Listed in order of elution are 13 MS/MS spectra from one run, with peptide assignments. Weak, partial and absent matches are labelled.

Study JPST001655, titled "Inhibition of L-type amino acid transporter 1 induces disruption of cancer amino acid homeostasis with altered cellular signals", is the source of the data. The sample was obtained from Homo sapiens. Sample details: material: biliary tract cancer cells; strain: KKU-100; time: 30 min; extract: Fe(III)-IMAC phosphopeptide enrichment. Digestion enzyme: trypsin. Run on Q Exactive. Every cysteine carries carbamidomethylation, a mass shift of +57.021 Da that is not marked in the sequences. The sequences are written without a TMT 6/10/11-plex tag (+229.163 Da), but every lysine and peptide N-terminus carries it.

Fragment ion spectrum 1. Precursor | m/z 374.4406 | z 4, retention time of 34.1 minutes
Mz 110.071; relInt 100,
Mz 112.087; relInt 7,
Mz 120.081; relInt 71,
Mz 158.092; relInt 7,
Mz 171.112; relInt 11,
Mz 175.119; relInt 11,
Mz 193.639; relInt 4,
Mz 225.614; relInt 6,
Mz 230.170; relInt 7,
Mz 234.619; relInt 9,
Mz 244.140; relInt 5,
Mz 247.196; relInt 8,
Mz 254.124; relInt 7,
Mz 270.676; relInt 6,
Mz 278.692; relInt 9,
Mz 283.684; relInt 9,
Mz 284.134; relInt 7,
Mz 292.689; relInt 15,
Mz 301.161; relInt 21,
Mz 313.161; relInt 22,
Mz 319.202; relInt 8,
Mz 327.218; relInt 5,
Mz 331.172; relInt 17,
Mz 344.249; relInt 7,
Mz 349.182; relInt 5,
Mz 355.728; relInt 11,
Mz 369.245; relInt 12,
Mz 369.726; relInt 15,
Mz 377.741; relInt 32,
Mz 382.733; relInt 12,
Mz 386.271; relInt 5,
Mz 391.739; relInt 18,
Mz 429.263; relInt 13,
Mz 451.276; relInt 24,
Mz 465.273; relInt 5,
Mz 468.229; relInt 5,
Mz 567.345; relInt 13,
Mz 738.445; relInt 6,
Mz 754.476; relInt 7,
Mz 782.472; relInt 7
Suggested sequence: RPTPTFHSS(ph)R
Probability: 0.85
Could also be: RPTPTFHS(ph)SR [0.10]
The site of the modification is ambiguous.
Bonds covered: 5 of 9
Peaks accounted for for the first candidate: [(175.119, "y(1)"), (386.271, "b(1)"), (193.639, "b(1) 2+"), (292.689, "b(3) 2+"), (782.472, "b(5)"), (391.739, "b(5) 2+"), (465.273, "b(6) 2+"), (158.092, "y(1)-NH3"), (244.140, "y(2)-H3PO4"), (331.172, "y(3)-H3PO4"), (468.229, "y(4)-H3PO4"), (234.619, "y(4)-H3PO4 2+"), (567.345, "b(3)-NH3"), (283.684, "b(3)-H2O 2+"), (382.733, "b(5)-H2O 2+"), (754.476, "a(5)"), (110.071, "imm(H)"), (112.087, "imm(R-NH3)"), (120.081, "imm(F)"), (230.170, "intact tag")]

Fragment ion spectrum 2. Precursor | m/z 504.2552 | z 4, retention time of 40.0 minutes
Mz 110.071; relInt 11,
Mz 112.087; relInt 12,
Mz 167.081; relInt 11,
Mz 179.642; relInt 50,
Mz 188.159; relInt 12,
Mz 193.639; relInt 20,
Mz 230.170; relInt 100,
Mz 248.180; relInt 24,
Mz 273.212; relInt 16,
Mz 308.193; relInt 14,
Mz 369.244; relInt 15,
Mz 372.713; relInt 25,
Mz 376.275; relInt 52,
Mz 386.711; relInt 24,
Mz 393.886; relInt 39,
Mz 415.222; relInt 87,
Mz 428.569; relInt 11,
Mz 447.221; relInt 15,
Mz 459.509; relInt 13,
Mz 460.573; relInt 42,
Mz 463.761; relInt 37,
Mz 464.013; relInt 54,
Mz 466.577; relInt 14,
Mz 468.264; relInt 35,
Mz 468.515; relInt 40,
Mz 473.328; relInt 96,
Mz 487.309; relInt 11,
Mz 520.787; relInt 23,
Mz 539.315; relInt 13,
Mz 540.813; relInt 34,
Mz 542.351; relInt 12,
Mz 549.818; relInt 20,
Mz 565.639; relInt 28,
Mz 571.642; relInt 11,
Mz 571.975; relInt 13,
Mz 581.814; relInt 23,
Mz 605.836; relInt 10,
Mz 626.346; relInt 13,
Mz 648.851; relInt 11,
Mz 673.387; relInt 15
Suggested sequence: RM(ox)SSEGPPRMS(ph)PK
Probability: 0.95
Bonds covered: 5 of 12
Peaks accounted for: [(376.275, "y(1)"), (473.328, "y(2)"), (193.639, "b(1) 2+"), (447.221, "b(6) 2+"), (415.222, "b(9) 3+"), (542.351, "y(3)-H3PO4"), (673.387, "y(4)-H3PO4"), (540.813, "y(8)-H3PO4 2+"), (648.851, "y(10)-H3PO4 2+"), (112.087, "imm(R-NH3)"), (230.170, "intact tag")]

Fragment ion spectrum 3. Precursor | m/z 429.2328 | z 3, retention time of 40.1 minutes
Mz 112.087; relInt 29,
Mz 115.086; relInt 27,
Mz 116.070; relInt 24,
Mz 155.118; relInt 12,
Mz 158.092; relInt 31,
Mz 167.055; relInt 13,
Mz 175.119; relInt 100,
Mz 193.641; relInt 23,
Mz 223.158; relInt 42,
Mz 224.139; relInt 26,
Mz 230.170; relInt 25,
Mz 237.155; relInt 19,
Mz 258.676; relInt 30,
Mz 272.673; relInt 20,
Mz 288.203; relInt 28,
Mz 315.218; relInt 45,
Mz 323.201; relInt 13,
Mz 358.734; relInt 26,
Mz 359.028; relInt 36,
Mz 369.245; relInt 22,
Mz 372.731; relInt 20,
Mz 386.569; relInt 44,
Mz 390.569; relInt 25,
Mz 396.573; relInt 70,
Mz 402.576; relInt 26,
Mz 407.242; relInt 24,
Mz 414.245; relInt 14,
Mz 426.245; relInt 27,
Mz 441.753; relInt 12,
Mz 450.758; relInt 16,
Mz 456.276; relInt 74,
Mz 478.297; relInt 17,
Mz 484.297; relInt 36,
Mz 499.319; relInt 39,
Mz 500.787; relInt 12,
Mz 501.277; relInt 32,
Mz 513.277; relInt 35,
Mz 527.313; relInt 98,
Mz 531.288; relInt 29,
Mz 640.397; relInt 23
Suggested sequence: RSALSS(ph)SLR
Probability: 0.65
Could also be: RSALSSS(ph)LR [0.25]; RSALS(ph)SSLR [0.10]
The site of the modification is ambiguous.
Peaks accounted for for the first candidate: [(175.119, "y(1)"), (288.203, "y(2)"), (193.641, "b(1) 2+"), (237.155, "b(2) 2+"), (272.673, "b(3) 2+"), (372.731, "b(5) 2+"), (158.092, "y(1)-NH3"), (531.288, "y(5)-H3PO4"), (456.276, "b(2)-NH3"), (527.313, "b(3)-NH3"), (640.397, "b(4)-NH3"), (407.242, "b(6)-H3PO4 2+"), (450.758, "b(7)-H3PO4 2+"), (396.573, "p-H3PO4 3+"), (112.087, "imm(R-NH3)"), (230.170, "intact tag")]

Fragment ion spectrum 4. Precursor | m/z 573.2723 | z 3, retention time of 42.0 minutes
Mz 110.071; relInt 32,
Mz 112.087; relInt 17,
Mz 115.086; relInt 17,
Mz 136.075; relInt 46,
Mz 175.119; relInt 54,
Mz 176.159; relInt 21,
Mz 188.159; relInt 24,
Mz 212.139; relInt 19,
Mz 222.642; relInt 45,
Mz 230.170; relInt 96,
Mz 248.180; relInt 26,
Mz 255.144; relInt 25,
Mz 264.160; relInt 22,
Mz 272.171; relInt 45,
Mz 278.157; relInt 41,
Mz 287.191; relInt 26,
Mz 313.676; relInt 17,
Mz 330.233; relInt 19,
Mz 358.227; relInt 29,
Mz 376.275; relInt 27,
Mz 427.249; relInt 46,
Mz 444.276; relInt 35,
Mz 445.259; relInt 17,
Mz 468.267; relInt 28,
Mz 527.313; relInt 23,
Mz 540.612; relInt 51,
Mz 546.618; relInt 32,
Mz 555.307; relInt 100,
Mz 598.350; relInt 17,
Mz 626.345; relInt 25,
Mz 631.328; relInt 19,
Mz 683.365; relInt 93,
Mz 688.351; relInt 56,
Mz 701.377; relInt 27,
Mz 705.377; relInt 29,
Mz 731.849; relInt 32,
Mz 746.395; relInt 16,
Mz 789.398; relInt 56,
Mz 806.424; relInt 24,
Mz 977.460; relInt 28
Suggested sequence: GAS(ph)QAGMTGYGRPR
Probability: 0.99
Bonds covered: 6 of 13
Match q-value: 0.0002
Peaks accounted for: [(175.119, "y(1)"), (272.171, "y(2)"), (705.377, "y(6)"), (806.424, "y(7)"), (287.191, "b(1)"), (358.227, "b(2)"), (255.144, "y(2)-NH3"), (468.267, "y(4)-NH3"), (631.328, "y(5)-NH3"), (688.351, "y(6)-NH3"), (789.398, "y(7)-NH3"), (977.460, "y(9)-NH3"), (427.249, "b(3)-H3PO4"), (555.307, "b(4)-H3PO4"), (626.345, "b(5)-H3PO4"), (683.365, "b(6)-H3PO4"), (330.233, "a(2)"), (540.612, "p-H3PO4 3+"), (112.087, "imm(R-NH3)"), (136.075, "imm(Y)"), (230.170, "intact tag")]

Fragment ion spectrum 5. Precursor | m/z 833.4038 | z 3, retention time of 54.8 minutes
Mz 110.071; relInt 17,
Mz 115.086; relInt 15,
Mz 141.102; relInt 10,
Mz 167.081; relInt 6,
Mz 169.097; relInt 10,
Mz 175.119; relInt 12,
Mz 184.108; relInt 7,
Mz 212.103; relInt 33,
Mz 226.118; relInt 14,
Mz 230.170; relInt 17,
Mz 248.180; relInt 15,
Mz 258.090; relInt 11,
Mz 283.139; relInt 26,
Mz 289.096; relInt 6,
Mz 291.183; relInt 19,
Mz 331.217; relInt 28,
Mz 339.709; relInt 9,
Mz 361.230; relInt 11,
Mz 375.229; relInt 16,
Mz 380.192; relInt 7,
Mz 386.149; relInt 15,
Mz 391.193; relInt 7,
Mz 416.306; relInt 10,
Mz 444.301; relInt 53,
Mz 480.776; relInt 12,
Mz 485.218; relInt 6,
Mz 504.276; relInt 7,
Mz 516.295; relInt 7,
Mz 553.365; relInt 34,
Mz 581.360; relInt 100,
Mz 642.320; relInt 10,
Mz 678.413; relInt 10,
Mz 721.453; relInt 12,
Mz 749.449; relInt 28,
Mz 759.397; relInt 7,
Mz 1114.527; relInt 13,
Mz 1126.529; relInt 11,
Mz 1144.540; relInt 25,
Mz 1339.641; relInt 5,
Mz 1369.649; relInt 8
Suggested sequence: TLHPAPNAPQPCQVSS(ph)LSER
Probability: 0.55
Could also be: TLHPAPNAPQPCQVS(ph)SLSER [0.45]
The site of the modification is ambiguous.
Peaks accounted for for the first candidate: [(175.119, "y(1)"), (391.193, "y(3)"), (504.276, "y(4)"), (331.217, "b(1)"), (444.301, "b(2)"), (581.360, "b(3)"), (291.183, "b(3) 2+"), (678.413, "b(4)"), (339.709, "b(4) 2+"), (749.449, "b(5)"), (375.229, "b(5) 2+"), (480.776, "b(7) 2+"), (516.295, "b(8) 2+"), (759.397, "y(7)-H3PO4"), (1144.540, "y(10)-H3PO4"), (1369.649, "y(12)-H3PO4"), (416.306, "a(2)"), (553.365, "a(3)"), (721.453, "a(5)"), (141.102, "internal-PA-CO"), (169.097, "internal-PA"), (184.108, "internal-PN-CO"), (212.103, "internal-PN"), (226.118, "internal-PQ"), (258.090, "internal-PC"), (283.139, "internal-APN"), (289.096, "internal-CQ"), (380.192, "internal-PAPN"), (386.149, "internal-QPC"), (485.218, "internal-PCQV"), (110.071, "imm(H)"), (230.170, "intact tag")]

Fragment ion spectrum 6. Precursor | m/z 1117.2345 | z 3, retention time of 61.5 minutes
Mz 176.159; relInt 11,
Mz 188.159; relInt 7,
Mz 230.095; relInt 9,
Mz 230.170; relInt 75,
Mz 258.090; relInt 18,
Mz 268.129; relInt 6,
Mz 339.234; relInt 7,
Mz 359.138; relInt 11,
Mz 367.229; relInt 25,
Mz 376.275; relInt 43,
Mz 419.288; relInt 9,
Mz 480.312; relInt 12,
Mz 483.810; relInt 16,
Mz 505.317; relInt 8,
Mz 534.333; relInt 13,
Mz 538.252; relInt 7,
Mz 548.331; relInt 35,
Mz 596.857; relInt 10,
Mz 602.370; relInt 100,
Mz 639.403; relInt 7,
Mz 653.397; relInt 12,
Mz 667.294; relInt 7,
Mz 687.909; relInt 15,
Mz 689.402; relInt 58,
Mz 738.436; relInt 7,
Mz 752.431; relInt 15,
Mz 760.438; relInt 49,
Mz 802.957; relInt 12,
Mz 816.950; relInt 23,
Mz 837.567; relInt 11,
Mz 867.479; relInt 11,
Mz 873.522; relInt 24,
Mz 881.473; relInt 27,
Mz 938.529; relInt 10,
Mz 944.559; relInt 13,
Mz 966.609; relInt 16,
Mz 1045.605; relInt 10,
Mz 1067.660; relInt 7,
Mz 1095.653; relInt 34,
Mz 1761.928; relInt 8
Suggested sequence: HIKEEPLS(ph)EEEPCTSTAIASPEK
Probability: 0.99
Bonds covered: 15 of 22
Peaks accounted for: [(376.275, "y(1)"), (505.317, "y(2)"), (602.370, "y(3)"), (689.402, "y(4)"), (760.438, "y(5)"), (873.522, "y(6)"), (944.559, "y(7)"), (1045.605, "y(8)"), (367.229, "b(1)"), (480.312, "b(2)"), (837.567, "b(3)"), (419.288, "b(3) 2+"), (966.609, "b(4)"), (483.810, "b(4) 2+"), (1095.653, "b(5)"), (548.331, "b(5) 2+"), (596.857, "b(6) 2+"), (653.397, "b(7) 2+"), (687.909, "b(8)-H3PO4 2+"), (752.431, "b(9)-H3PO4 2+"), (816.950, "b(10)-H3PO4 2+"), (1761.928, "b(11)-H3PO4"), (881.473, "b(11)-H3PO4 2+"), (339.234, "a(1)"), (1067.660, "a(5)"), (230.095, "internal-PC-CO"), (258.090, "internal-PC"), (359.138, "internal-PCT"), (230.170, "intact tag")]

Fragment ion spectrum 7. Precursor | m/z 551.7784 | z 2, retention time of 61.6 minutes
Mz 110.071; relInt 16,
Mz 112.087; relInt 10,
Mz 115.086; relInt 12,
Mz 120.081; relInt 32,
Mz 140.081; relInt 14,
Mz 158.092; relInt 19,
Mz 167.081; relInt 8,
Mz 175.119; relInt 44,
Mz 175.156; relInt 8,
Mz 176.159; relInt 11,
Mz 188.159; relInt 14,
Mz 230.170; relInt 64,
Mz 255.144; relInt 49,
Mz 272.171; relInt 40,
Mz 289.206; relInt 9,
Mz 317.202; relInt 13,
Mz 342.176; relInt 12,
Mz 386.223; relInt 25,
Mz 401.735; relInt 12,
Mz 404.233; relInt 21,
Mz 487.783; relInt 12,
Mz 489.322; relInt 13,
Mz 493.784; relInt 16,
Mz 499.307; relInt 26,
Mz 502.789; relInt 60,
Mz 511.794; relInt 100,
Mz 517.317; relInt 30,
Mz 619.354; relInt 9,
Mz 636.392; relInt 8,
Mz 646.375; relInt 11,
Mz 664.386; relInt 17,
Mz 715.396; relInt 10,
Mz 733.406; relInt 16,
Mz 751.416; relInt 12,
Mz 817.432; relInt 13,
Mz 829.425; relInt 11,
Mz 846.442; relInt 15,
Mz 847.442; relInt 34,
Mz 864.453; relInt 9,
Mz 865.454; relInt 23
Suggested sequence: SSLFS(ph)PR
Probability: 0.90
Could also be: SS(ph)LFSPR [0.10]
The site of the modification is ambiguous.
Bonds covered: 6 of 6
Peaks accounted for for the first candidate: [(175.119, "y(1)"), (272.171, "y(2)"), (317.202, "b(1)"), (404.233, "b(2)"), (517.317, "b(3)"), (664.386, "b(4)"), (158.092, "y(1)-NH3"), (255.144, "y(2)-NH3"), (386.223, "b(2)-H2O"), (499.307, "b(3)-H2O"), (646.375, "b(4)-H2O"), (733.406, "b(5)-H3PO4"), (289.206, "a(1)"), (489.322, "a(3)"), (636.392, "a(4)"), (502.789, "p-H3PO4 2+"), (112.087, "imm(R-NH3)"), (120.081, "imm(F)"), (230.170, "intact tag")]

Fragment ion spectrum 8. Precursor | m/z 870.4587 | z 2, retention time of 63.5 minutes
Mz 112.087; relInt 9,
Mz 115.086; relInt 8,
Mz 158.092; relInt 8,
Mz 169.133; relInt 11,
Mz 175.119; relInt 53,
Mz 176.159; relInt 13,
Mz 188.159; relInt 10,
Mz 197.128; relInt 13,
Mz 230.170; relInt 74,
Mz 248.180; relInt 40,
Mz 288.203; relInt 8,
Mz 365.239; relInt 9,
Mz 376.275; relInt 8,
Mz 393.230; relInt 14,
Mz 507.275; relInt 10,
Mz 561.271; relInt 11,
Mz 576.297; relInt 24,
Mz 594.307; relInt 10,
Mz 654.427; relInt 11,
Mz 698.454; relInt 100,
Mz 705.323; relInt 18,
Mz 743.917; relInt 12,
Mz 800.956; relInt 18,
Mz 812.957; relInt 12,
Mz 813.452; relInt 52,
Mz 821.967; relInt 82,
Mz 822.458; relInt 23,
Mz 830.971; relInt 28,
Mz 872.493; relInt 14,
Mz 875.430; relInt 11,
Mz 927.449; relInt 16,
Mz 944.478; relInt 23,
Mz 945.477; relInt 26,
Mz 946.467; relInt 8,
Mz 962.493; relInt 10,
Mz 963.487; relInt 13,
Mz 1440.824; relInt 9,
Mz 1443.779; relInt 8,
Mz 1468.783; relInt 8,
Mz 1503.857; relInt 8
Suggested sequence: YGGS(ph)PRDPVLTLR
Probability: 0.95
Bonds covered: 5 of 12
Peaks accounted for: [(175.119, "y(1)"), (288.203, "y(2)"), (698.454, "y(6)"), (393.230, "b(1)"), (507.275, "b(3)"), (158.092, "y(1)-NH3"), (576.297, "b(4)-H3PO4"), (944.478, "b(7)-H3PO4"), (365.239, "a(1)"), (112.087, "imm(R-NH3)"), (230.170, "intact tag"), (945.477, "b(7)-H3PO4 13C")]

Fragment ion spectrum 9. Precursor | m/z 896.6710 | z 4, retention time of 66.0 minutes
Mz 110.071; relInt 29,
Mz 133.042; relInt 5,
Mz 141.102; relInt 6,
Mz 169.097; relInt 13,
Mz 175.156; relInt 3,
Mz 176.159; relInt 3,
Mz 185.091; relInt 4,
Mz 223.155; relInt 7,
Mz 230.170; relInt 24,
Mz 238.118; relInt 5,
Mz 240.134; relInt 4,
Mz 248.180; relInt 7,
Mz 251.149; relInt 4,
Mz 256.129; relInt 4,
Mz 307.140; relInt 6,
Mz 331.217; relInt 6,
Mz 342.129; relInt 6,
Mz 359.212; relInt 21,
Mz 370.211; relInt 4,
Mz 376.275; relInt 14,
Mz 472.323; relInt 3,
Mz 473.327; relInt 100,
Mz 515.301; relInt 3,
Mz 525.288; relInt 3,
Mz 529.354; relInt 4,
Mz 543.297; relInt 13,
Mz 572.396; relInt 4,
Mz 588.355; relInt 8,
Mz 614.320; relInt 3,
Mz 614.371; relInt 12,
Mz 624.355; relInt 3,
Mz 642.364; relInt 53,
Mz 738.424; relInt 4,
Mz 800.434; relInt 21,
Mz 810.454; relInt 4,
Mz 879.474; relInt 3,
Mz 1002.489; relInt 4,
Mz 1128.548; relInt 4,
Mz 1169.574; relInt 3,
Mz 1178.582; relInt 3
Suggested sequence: EPSVPASCAVSATYERS(ph)PS(ph)PAHLPDDPK
Probability: 0.45
Could also be: EPSVPASCAVS(ph)ATYERSPS(ph)PAHLPDDPK [0.10]; EPSVPASCAVSAT(ph)YERSPS(ph)PAHLPDDPK [0.05]; EPSVPASCAVS(ph)ATYERS(ph)PSPAHLPDDPK [0.05]
The site of the modification is ambiguous.
Peaks accounted for for the first candidate: [(376.275, "y(1)"), (473.327, "y(2)"), (588.355, "y(3)"), (800.434, "y(5)"), (359.212, "b(1)"), (543.297, "b(3)"), (642.364, "b(4)"), (810.454, "b(6)"), (1128.548, "b(9)"), (525.288, "b(3)-H2O"), (624.355, "b(4)-H2O"), (879.474, "b(7)-H2O"), (1002.489, "b(17)-H3PO4 2+"), (331.217, "a(1)"), (515.301, "a(3)"), (614.371, "a(4)"), (141.102, "internal-PA-CO"), (169.097, "internal-PA"), (185.091, "internal-PS"), (223.155, "internal-HL-CO"), (238.118, "internal-PAS-H2O"), (251.149, "internal-HL"), (256.129, "internal-PAS"), (110.071, "imm(H)"), (133.042, "imm(C(cam))"), (230.170, "intact tag")]

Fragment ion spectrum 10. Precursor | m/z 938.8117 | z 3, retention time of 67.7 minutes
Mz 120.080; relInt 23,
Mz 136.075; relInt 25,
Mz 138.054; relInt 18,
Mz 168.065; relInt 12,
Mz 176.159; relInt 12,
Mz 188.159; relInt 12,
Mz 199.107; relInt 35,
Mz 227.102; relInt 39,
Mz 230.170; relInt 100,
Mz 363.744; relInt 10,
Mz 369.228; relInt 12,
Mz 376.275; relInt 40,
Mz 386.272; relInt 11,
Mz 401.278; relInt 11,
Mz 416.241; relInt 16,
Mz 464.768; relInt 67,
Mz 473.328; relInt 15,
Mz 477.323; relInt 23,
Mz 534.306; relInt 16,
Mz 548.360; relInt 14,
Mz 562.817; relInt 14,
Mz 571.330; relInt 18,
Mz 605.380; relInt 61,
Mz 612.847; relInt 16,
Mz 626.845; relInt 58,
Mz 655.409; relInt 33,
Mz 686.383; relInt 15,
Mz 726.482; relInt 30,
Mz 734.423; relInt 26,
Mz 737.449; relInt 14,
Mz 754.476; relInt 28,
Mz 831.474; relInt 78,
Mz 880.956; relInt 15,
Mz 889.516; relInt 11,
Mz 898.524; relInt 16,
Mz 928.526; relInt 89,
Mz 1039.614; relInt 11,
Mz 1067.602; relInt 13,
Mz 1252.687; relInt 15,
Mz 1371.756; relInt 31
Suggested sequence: RTVS(ph)VPSEGQFPEYPPEGATK
Probability: 0.60
Could also be: RTVSVPS(ph)EGQFPEYPPEGATK [0.25]; RT(ph)VSVPSEGQFPEYPPEGATK [0.15]
The site of the modification is ambiguous.
Peaks accounted for for the first candidate: [(376.275, "y(1)"), (477.323, "y(2)"), (548.360, "y(3)"), (605.380, "y(4)"), (734.423, "y(5)"), (831.474, "y(6)"), (416.241, "y(6) 2+"), (928.526, "y(7)"), (464.768, "y(7) 2+"), (386.272, "b(1)"), (655.409, "b(4)-H3PO4"), (754.476, "b(5)-H3PO4"), (1067.602, "b(8)-H3PO4"), (534.306, "b(8)-H3PO4 2+"), (562.817, "b(9)-H3PO4 2+"), (1252.687, "b(10)-H3PO4"), (626.845, "b(10)-H3PO4 2+"), (199.107, "internal-PE-CO"), (227.102, "internal-PE"), (120.080, "imm(F)"), (136.075, "imm(Y)"), (230.170, "intact tag")]

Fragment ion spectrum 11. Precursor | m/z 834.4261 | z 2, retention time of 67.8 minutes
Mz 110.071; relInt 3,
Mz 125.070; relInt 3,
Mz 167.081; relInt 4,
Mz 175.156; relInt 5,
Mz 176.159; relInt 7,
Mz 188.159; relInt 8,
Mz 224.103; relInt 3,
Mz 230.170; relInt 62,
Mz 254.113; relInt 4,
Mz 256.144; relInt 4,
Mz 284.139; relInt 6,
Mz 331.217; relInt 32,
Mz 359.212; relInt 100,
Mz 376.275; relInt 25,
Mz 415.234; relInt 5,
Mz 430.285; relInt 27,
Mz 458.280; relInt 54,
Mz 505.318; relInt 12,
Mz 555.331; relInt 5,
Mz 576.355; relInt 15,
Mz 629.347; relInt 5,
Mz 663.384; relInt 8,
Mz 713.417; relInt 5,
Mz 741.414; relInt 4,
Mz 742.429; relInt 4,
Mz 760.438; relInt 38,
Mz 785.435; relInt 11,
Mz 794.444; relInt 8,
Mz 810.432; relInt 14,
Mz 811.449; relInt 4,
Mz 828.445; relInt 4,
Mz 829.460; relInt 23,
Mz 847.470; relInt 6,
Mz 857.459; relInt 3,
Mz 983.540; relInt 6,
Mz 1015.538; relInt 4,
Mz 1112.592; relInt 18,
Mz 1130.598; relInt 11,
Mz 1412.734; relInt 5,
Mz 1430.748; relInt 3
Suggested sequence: EVPWS(ph)PSAEK
Probability: 0.99
Bonds covered: 9 of 9
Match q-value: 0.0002
Peaks accounted for: [(376.275, "y(1)"), (505.318, "y(2)"), (576.355, "y(3)"), (663.384, "y(4)"), (760.438, "y(5)"), (359.212, "b(1)"), (458.280, "b(2)"), (555.331, "b(3)"), (741.414, "b(4)"), (742.429, "y(5)-H2O"), (829.460, "y(6)-H3PO4"), (415.234, "y(6)-H3PO4 2+"), (1015.538, "y(7)-H3PO4"), (1112.592, "y(8)-H3PO4"), (810.432, "b(5)-H3PO4"), (331.217, "a(1)"), (430.285, "a(2)"), (713.417, "a(4)"), (785.435, "p-H3PO4 2+"), (256.144, "internal-PW-CO"), (284.139, "internal-PW"), (230.170, "intact tag")]

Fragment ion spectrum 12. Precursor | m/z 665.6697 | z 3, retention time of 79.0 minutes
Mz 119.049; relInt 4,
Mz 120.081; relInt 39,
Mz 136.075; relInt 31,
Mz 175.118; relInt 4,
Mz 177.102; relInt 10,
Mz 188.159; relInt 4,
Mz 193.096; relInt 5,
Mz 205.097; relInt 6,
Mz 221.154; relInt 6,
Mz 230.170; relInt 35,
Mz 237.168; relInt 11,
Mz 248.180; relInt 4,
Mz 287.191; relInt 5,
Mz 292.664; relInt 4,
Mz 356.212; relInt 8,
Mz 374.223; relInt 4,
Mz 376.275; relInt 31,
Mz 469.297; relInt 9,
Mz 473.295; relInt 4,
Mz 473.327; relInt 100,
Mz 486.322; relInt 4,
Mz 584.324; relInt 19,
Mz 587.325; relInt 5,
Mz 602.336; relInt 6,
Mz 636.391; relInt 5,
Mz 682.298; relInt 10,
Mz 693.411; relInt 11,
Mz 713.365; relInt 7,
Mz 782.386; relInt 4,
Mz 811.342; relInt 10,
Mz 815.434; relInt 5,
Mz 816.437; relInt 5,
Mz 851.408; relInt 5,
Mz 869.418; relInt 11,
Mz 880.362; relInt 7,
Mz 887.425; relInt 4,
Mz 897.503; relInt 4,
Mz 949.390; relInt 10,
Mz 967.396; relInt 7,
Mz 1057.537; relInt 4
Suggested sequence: GS(ph)LDESSLGFGYPK
Probability: 0.99
Bonds covered: 8 of 13
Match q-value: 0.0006
Peaks accounted for: [(376.275, "y(1)"), (473.327, "y(2)"), (237.168, "y(2) 2+"), (636.391, "y(3)"), (693.411, "y(4)"), (897.503, "y(6)"), (287.191, "b(1)"), (682.298, "b(4)"), (811.342, "b(5)"), (356.212, "b(2)-H3PO4"), (469.297, "b(3)-H3PO4"), (584.324, "b(4)-H3PO4"), (713.365, "b(5)-H3PO4"), (880.362, "b(6)-H2O"), (887.425, "b(7)-H3PO4"), (967.396, "b(7)-H2O"), (1057.537, "b(9)-H3PO4"), (177.102, "internal-GF-CO"), (205.097, "internal-GF"), (120.081, "imm(F)"), (136.075, "imm(Y)"), (230.170, "intact tag")]

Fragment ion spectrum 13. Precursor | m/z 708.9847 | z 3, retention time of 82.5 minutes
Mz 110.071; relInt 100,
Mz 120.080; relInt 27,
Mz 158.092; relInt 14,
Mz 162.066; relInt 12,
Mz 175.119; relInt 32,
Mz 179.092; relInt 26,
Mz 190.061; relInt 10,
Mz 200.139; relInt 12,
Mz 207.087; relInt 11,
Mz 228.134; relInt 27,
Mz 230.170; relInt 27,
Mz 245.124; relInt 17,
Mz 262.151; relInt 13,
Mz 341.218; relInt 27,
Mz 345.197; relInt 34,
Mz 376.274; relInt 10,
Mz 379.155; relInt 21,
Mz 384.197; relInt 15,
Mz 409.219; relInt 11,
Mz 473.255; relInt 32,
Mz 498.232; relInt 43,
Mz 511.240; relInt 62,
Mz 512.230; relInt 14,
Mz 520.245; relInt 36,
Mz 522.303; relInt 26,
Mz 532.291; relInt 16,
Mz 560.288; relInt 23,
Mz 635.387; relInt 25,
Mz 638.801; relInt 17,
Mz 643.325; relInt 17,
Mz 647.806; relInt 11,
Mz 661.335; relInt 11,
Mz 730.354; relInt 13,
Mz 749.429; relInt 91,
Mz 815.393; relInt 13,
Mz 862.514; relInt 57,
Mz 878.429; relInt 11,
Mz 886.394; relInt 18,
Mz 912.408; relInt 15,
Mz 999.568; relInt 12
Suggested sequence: DQSTS(ph)MS(ph)HINLLFSR
Probability: 0.95
Bonds covered: 12 of 14
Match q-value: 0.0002
Peaks accounted for: [(175.119, "y(1)"), (262.151, "y(2)"), (409.219, "y(3)"), (522.303, "y(4)"), (635.387, "y(5)"), (749.429, "y(6)"), (862.514, "y(7)"), (999.568, "y(8)"), (345.197, "b(1)"), (473.255, "b(2)"), (560.288, "b(3)"), (661.335, "b(4)"), (158.092, "y(1)-NH3"), (245.124, "y(2)-NH3"), (643.325, "b(4)-H2O"), (730.354, "b(5)-H3PO4"), (532.291, "a(3)"), (200.139, "internal-IN-CO"), (228.134, "internal-IN"), (341.218, "internal-INL"), (110.071, "imm(H)"), (120.080, "imm(F)"), (230.170, "intact tag")]